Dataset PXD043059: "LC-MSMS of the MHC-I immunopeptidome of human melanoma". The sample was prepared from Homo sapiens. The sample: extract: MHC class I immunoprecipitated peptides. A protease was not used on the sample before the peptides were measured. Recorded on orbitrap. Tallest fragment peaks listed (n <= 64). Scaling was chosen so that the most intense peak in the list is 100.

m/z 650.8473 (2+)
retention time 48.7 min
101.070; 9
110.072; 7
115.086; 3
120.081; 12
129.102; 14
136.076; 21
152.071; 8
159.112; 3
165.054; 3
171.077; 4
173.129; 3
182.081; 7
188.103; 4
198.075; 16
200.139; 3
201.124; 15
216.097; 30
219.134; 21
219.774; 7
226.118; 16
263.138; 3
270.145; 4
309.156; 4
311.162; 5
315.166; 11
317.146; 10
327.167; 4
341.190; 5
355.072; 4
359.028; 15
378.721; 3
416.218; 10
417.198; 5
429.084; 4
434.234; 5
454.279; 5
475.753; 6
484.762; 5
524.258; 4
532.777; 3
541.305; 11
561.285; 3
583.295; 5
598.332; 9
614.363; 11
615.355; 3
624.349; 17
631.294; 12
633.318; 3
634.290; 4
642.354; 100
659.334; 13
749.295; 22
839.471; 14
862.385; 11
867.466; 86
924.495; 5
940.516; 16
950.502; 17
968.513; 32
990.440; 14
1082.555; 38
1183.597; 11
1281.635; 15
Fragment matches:
y2 +TV 219.134
y6 659.334
b3 +SPR 341.190
b4 +I 454.279
b5 +S 541.305
b6 +T 642.354
b8 +PQ 867.466
b8++ 434.234
b9 +T 968.513
b9++ 484.762
b10 +N 1082.555
b11 +T 1183.597
y2-H2O 201.124
y3-H2O 315.166
y4-H2O 416.218
y4-NH3 417.198
y11-H2O++ 598.332
b6-H2O 624.349
b9-H2O 950.502
b9-H2O++ 475.753
b10-H2O++ 532.777
b11-H2O++ 583.295
a6 614.363
a8 839.471
a9 940.516
TN-CO internal 188.103
TN internal 216.097
PQ internal 226.118
TPQ-H2O internal 309.156
TNT internal 317.146
TPQ internal 327.167
Imm-Q 101.070
Assignment: SPRISTPQTNTV
P(correct): 99%
Elemental formula: C54H93N17O20; Backbone bonds with an ion: 8 of 11; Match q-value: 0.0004; Protein match: WW domain-containing adapter protein with coiled-coil (WAC, Q9BTA9); Location: 452-463; Protein's organism: Homo sapiens; Neutral mass: 1299.680 Da; Order not fixed by the main ion series: S1-R3, P7-Q8